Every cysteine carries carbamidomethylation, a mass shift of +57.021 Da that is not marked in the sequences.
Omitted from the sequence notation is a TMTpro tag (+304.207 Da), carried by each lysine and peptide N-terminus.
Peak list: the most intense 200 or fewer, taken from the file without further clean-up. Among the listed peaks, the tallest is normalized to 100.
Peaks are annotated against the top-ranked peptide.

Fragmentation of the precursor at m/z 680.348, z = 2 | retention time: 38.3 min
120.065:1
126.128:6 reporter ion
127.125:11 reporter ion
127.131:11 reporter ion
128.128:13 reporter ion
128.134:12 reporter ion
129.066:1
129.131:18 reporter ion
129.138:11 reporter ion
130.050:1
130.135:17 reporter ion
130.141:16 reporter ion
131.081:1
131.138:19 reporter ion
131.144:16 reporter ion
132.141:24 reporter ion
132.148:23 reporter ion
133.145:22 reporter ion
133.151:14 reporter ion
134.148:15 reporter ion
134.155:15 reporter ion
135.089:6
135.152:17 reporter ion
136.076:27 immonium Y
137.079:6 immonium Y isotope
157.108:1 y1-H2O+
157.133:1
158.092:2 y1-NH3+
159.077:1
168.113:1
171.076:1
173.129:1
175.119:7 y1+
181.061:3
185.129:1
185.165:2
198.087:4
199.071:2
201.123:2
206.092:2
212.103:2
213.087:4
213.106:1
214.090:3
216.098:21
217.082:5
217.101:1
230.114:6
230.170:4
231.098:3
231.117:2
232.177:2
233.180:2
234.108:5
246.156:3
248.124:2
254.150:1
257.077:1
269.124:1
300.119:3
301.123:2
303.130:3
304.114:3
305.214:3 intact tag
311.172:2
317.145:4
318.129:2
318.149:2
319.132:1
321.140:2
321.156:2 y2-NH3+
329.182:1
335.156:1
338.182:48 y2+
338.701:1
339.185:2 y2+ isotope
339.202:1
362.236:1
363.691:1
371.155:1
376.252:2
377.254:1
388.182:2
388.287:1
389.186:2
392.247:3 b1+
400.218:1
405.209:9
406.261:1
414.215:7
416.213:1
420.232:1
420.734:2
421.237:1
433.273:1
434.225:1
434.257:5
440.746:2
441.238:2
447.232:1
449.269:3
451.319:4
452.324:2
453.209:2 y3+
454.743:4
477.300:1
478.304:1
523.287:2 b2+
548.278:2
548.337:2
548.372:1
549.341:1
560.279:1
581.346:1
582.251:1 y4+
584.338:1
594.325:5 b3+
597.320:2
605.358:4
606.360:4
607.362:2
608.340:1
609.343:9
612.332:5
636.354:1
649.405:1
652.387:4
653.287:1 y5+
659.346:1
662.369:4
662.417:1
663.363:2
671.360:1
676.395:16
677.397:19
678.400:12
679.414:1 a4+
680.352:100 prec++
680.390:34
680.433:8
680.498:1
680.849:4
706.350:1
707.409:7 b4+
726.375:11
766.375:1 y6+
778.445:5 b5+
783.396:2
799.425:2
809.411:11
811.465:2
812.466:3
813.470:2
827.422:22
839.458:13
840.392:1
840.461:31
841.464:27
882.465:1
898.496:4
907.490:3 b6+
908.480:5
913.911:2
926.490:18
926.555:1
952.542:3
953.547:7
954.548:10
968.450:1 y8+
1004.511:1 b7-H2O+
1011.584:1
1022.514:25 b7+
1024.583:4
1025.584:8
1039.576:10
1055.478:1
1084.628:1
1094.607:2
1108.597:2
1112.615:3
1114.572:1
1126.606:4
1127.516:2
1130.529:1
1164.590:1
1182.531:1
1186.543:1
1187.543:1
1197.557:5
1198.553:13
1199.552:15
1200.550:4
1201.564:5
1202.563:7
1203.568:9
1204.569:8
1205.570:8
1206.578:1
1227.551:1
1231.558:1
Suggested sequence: SMALAEDYR
Est. probability: 0.99
Formula: C52[13C]7H95N13[15N]2O19S
Share of listed intensity explained: 46%
Cleavages seen: 8 of 8
From protein: Synapsin-3 (Syn3, Q8JZP2)
Protein's organism: Mus musculus
Cleavage: one end was not made by the enzyme

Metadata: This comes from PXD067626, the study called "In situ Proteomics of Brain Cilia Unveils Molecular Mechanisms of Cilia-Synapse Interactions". Sampled organism(s): Mus musculus. Conditions of this sample: extract: streptavidin-enriched biotinylated proteins; fraction: fraction 4. Enzyme used for proteolysis: trypsin. Acquired with HCD fragmentation.